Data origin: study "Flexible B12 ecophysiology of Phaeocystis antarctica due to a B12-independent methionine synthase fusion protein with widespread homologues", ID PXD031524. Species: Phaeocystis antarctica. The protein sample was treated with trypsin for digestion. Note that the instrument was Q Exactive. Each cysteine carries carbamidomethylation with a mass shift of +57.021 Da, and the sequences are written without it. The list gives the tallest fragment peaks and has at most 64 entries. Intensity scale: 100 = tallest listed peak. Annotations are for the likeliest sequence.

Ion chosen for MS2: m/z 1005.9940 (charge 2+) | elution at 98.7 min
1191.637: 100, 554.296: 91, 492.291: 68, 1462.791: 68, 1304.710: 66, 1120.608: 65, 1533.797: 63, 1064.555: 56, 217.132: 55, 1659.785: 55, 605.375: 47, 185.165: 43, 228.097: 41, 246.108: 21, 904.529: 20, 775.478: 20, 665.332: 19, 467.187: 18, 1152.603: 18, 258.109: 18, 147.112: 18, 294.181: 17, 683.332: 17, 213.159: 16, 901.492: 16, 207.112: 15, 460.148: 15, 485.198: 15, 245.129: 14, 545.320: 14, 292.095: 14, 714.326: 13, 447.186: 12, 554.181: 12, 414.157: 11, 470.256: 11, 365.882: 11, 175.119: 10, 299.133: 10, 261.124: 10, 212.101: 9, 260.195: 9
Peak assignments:
y1: 175.12
y4: 492.29
y5: 605.38
y7: 775.48
y8: 904.53
y10: 1120.61
y11: 1191.64
y12: 1304.71
y14: 1462.79
y15: 1533.80
b3: 292.10
b3-CH4SO: 228.10
b5-H2O: 460.15
b6-CH4SO: 485.20
b18-CH4SO: 1659.79
internal VI-CO: 185.17
internal VI: 213.16
internal GEA: 258.11
Leading candidate: SGM(ox)GEAGTLASEEAVIGFLR
Match probability: 0.99
Molecular formula: C85H139N23O31S
Calculated mass: 2009.9728 Da
Mass error: +0.3 ppm
Cleavages seen: 11 of 19
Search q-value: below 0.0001
Organism: Phaeocystis antarctica